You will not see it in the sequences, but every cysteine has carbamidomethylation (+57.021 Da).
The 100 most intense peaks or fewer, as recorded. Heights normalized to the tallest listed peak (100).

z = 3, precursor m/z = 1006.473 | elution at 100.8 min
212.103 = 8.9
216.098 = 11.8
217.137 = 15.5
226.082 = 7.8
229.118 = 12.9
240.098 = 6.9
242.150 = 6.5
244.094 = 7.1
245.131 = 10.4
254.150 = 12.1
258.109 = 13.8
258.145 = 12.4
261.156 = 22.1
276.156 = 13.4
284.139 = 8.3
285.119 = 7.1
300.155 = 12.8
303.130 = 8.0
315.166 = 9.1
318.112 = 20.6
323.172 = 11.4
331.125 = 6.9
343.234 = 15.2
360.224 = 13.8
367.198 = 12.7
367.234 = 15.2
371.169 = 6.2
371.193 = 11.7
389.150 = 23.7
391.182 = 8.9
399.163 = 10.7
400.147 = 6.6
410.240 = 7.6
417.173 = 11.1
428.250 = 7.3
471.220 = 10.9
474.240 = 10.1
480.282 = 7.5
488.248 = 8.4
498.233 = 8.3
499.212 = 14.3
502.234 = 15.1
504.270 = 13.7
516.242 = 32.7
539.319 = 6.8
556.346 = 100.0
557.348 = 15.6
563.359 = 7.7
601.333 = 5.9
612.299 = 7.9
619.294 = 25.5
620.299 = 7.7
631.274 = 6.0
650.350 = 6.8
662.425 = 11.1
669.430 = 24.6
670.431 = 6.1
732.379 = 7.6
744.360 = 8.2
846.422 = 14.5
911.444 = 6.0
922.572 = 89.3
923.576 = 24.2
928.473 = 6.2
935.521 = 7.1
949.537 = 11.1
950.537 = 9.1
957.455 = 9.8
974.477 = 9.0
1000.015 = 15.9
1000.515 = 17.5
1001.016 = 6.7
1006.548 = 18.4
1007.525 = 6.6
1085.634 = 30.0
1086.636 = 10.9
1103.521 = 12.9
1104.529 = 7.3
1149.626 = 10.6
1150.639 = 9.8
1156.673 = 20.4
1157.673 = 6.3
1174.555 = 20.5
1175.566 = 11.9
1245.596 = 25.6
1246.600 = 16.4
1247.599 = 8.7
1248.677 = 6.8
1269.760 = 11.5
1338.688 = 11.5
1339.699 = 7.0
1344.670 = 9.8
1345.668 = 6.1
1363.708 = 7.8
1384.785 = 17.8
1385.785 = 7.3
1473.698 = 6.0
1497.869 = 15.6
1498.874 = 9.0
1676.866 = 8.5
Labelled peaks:
mz,ion
276.156,y2+
391.182,y3+
504.270,y4+
619.294,y5+
732.379,y6+
846.422,y7+
974.477,y8+
1103.521,y9+
1174.555,y10+
1245.596,y11+
1344.670,y12+
1473.698,y13+
318.112,b3+
389.150,b4+
502.234,b5+
744.360,b7+
258.145,y2-H2O+
957.455,y8-NH3+
474.240,a5+
242.150,int(VAA)
258.109,int(ADA)
300.155,int(DAI)
371.169,int(GQQG)
371.193,int(ADAI)
471.220,int(QNID)
620.299,y5+ isotope
1104.529,y9+ isotope
1175.566,y10+ isotope
1246.600,y11+ isotope
1247.599,y11+ 2nd isotope
1345.668,y12+ isotope
Leading candidate: MADAILEGQQGVSDEEVAAEQNIDLDEK
Chance of being right: 85%
Other candidates: MADAILEGQQGVSNEEVAAEQNIDLDEK isolated at M+1, probability 15%
Different peptides fit this precursor.
Mods: none | Formula: C124H201N33O52S | Theoretical neutral mass: 3016.3819 Da | Explained intensity: 29% | Bond coverage: 16 of 27 | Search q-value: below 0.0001 | Protein match: Small ribosomal subunit protein uS2 (rpsB, A0A6B0D0C7) | Protein's organism: Staphylococcus aureus | Observed mass: 3016.397 Da | Order not fixed by the main ion series: M1-D3, L6-E7, G8-E15, E27-K28

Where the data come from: The material is from Staphylococcus aureus. Conditions of this sample: strain: SA191REV (sequence type 239); material: cells; medium: LB. Protease for the digest: trypsin. Analysis was carried out on Q Exactive HF.